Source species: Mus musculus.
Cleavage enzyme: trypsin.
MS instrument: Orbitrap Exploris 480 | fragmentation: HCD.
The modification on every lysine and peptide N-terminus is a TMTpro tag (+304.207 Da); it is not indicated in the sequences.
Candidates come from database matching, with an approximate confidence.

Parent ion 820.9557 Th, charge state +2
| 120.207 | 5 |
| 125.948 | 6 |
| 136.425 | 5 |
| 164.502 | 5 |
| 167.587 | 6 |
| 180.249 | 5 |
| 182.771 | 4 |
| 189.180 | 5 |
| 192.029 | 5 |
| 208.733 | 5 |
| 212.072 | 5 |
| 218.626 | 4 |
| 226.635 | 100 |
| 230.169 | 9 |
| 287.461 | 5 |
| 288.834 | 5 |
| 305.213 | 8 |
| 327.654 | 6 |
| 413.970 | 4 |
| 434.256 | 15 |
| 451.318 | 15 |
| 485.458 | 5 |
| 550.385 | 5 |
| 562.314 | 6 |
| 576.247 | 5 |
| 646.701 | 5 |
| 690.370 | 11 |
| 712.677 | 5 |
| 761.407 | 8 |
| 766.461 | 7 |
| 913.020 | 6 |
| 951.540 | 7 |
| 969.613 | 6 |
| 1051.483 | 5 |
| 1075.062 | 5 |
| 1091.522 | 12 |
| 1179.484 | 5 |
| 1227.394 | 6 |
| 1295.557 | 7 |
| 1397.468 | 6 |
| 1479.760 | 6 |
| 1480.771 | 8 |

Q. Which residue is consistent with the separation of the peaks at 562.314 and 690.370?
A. The separation is 128.056, consistent with glutamine (Q) at residue mass 128.059.

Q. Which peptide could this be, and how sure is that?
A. EQQANSEVK
Posterior probability: 99%

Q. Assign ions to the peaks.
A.
cleaved tag 305.213
b1 434.256
y1 451.318
y2 550.385
b2 562.314
b3 690.370
b4 761.407
y4 766.461
y6 951.540
b7 1091.522